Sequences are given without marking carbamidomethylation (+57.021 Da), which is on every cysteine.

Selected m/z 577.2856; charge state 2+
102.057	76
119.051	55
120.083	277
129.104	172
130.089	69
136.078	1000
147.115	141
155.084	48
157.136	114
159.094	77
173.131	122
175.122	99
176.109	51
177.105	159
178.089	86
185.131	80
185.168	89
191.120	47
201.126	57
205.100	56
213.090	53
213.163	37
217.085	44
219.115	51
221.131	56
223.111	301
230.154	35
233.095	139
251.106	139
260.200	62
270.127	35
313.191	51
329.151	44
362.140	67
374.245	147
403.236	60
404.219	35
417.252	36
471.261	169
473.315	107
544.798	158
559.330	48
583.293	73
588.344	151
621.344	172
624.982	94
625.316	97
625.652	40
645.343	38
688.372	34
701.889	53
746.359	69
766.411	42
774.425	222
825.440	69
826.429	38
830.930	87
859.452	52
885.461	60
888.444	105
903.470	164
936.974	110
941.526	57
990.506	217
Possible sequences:
1) YSEWDVNLK (prob. 90%)
Elemental formula: C53H76N12O17; Theoretical neutral mass: 1152.5451 Da; Share of listed intensity explained: 50%; Cleavages seen: 8 of 8; From protein: MFS transporter (BTBSAS_10181, A0A1D2LE94); Protein positions: 3-11; Order taken from the database: none
Fragment ions: {"imm Y": 136.078, "a2": 223.111, "y6": 774.425, "y8": 990.506, "y1-H2O": 129.104, "y7": 903.470, "y5": 588.344, "y3": 374.245, "y1": 147.115, "b2-H2O": 233.095, "b2": 251.106, "y4": 473.315, "imm W": 159.094, "imm E": 102.057, "y1-NH3": 130.089, "b3-H2O": 362.140, "y2": 260.200, "y7-H2O": 885.461, "internal-DVN": 329.151, "internal-SE": 217.085}

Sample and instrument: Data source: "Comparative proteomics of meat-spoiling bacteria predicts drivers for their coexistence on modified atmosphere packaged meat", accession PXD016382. Recorded for this sample: material: bacterial cells; medium: meat simulation medium; time: exponential growth phase. Cleaved with trypsin. Spectra from Q Exactive HF-X, fragmentation method HCD.